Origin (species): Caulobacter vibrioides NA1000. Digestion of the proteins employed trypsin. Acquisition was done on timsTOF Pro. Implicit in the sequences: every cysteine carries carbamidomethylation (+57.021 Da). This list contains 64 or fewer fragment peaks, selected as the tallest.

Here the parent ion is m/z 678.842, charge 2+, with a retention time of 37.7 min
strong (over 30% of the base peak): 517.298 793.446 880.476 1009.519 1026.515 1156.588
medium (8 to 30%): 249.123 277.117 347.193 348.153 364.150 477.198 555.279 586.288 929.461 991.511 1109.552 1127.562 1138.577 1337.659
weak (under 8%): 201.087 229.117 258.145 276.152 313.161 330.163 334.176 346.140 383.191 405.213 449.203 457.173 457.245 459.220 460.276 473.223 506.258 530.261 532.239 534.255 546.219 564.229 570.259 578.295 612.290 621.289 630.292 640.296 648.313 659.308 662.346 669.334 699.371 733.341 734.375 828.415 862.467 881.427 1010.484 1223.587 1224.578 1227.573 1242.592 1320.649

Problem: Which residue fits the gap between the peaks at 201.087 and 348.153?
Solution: The two peaks differ by 147.066; this matches phenylalanine (F), residue mass 147.068.

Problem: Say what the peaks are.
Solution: y2 +EK at 276.152 | y3 +A at 347.193 | y4 +L at 460.276 | y5 +G at 517.298 | y7 +LY at 793.446 | y8 +S at 880.476 | y9 +E at 1009.519 | y10 +F at 1156.588 | b2 +AE at 201.087 | b3 +F at 348.153 | b4 +E at 477.198 | b5 +S at 564.229 | b9 at 1010.484 | y2-18 at 258.145 | y3-17 at 330.163 | y6-18 at 662.346 | y8-18 at 862.467 | y9-18 at 991.511 | y10-18 at 1138.577 | b5-18 at 546.219 | b6-18 at 659.308 | a4 at 449.203 | internal-EF-28 at 249.123 | internal-EF at 277.117 | internal-LYG at 334.176 | internal-FES-18 at 346.140 | internal-FES at 364.150 | internal-YGLA at 405.213

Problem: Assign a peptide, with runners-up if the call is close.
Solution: AEFESLYGLAEK (99%)
Probably mixed in: IDTPTELEYFK/2 at m/z 678.34, with b2 at 229.117 | y3 at 457.245 | y4 at 586.288 | y5 at 699.371 | y6 at 828.415 | y7 at 929.461 | y8 at 1026.515 | y9 at 1127.562 | y10 at 1242.592